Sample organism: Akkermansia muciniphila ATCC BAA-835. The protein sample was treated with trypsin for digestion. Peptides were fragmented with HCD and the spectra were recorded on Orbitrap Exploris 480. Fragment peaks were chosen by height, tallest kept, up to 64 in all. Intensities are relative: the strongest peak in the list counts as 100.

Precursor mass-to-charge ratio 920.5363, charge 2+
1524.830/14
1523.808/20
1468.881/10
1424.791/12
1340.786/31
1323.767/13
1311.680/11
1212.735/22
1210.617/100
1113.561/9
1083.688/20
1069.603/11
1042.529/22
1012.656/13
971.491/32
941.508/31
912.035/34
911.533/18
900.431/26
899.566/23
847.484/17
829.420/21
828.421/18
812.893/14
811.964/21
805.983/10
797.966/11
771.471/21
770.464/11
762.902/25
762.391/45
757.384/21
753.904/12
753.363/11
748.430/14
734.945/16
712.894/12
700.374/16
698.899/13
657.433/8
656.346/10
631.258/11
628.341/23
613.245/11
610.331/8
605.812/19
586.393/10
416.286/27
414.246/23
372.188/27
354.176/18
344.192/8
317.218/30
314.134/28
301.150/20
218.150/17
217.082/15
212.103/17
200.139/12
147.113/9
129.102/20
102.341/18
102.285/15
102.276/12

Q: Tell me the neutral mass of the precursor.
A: Taking the proton mass 1.00728 off the m/z and then multiplying by 2 gives 1839.058 Da.

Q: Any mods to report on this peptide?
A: No, none.

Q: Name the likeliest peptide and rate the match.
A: GTAAAKQEALKNAGIVVAK
Confidence: 99%

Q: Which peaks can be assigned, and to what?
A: 129.102 is y1-H2O, 147.113 is y1, 200.139 is y2-H2O, 212.103 is b3-H2O, 218.150 is y2, 301.150 is b4, 317.218 is y3, 344.192 is a5, 354.176 is b5-H2O, 372.188 is b5, 416.286 is y4, 586.393 is y6, 610.331 is b7-H2O, 628.341 is b7, 657.433 is y7, 712.894 is b15(2+), 734.945 is y14(2+), 757.384 is b8, 770.464 is y15(2+), 771.471 is y8, 805.983 is y16(2+), 811.964 is b17(2+), 828.421 is b9, 847.484 is b18(2+), 899.566 is y9, 911.533 is prec-H2O(2+), 912.035 is prec-H2O(2+) 13C, 941.508 is b10, 1012.656 is y10, 1069.603 is b11, 1083.688 is y11, 1212.735 is y12, 1323.767 is y13-NH3, 1340.786 is y13, 1424.791 is b15, 1468.881 is y14
Further peaks fit a co-eluting peptide: SETPDTPAAAAEASQPAAR (2+), giving 217.082 is b2, 414.246 is y4, 631.258 is b6, 700.374 is y7, 829.420 is y8, 971.491 is y10, 1042.529 is y11, 1113.561 is y12, 1210.617 is y13